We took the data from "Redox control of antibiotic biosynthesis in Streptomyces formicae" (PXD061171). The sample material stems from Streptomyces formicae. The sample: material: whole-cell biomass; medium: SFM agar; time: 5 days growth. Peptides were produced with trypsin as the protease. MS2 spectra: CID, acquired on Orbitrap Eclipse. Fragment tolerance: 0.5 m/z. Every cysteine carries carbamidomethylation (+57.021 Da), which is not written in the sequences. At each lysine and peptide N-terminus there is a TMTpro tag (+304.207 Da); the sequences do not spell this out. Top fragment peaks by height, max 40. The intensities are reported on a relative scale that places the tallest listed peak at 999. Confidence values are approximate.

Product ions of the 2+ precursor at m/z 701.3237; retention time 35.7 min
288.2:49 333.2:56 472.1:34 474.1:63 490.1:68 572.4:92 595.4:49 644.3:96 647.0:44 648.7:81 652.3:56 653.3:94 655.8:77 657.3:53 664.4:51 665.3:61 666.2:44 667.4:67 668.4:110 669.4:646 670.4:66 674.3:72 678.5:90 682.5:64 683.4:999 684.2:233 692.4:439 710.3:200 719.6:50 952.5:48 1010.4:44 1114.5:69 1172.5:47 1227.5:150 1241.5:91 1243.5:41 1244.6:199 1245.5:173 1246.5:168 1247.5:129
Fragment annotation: {"y5": 710.3, "y8 +GNE": 1010.4, "b6": 952.5, "b8 +CD": 1227.5, "y4-H2O": 595.4, "b4-H2O": 674.3, "a4": 664.4}
Top hit: SGNEPYCDR
Confidence: 90%
PTMs: only the fixed ones | Chemical formula: C51[13C]7H89N15[15N]2O21S | Precursor mass error: +0.9 ppm | Cleavages seen: 4 of 8 | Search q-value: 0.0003 | Protein match: Divergent 4Fe-4S mono-cluster domain-containing protein (KY5_0947c, A0A291Q3A2) | Neutral mass: 1400.633 Da | Order not fixed by the main ion series: G2-E4, P5-Y6, C7-D8